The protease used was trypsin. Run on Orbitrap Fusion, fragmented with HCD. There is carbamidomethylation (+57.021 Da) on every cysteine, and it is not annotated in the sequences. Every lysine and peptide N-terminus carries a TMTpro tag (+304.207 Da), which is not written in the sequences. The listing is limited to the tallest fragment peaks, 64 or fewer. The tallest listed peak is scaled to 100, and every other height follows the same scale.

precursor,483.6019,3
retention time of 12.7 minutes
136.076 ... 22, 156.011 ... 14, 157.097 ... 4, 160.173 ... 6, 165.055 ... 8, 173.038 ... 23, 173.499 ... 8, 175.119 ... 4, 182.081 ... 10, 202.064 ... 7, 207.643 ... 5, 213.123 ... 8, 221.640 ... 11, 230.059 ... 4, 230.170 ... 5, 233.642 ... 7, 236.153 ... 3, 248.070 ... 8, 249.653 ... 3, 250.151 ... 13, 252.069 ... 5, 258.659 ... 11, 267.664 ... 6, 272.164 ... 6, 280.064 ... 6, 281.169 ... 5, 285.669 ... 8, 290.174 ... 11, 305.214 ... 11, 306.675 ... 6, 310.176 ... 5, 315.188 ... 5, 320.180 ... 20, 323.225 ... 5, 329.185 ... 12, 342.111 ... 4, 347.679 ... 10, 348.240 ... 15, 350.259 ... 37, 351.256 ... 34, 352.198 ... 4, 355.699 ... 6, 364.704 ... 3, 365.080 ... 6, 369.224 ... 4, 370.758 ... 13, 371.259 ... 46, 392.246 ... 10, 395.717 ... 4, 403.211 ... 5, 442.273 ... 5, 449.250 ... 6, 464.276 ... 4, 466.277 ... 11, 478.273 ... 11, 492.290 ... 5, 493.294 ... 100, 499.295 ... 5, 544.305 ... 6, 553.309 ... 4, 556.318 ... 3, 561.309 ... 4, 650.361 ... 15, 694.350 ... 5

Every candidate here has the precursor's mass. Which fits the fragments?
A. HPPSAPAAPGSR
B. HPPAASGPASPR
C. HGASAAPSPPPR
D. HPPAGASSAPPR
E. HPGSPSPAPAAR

Answer: C
Series b and y, matched ions: 3 for A, 3 for B, 13 for C, 4 for D and 3 for E.

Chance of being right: 99%
Peaks accounted for: 320.180 [b4-H2O(2+)], 650.361 [y6], 250.151 [b2(2+)], 329.185 [b4(2+)], 466.277 [y4], 305.214 [cleaved tag], 221.640 [b1(2+)], 285.669 [b3(2+)], 233.642 [y4(2+)], 355.699 [b5-H2O(2+)], 449.250 [y4-NH3], 442.273 [b1], 499.295 [b2], 553.309 [y5], 175.119 [y1], 369.224 [y3], 352.198 [y3-NH3], 364.704 [b5(2+)]